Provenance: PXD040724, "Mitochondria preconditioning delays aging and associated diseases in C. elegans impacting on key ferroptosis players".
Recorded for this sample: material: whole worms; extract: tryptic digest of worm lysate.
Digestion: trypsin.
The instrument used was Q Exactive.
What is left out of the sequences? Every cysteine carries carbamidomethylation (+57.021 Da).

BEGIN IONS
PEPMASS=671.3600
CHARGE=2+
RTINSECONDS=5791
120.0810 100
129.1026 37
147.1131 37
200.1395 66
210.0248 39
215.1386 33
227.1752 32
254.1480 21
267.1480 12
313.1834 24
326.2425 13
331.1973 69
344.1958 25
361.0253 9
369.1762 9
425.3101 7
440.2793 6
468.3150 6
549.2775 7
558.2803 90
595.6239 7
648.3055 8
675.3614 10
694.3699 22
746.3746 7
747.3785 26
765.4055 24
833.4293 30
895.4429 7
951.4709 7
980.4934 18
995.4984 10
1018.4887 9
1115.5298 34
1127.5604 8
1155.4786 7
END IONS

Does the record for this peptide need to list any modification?
No, none to report.

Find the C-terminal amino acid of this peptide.
Lysine, written K.

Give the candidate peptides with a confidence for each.
LTFFGTSSAVPSK
Confidence in the match: 99%

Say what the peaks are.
{"y1": 147.1131, "y3": 331.1973, "y7": 675.3614, "y9": 833.4293, "y10": 980.4934, "y11": 1127.5604, "b2": 215.1386, "y1-H2O": 129.1026, "y3-H2O": 313.1834, "b3-H2O": 344.1958, "imm. F": 120.0810}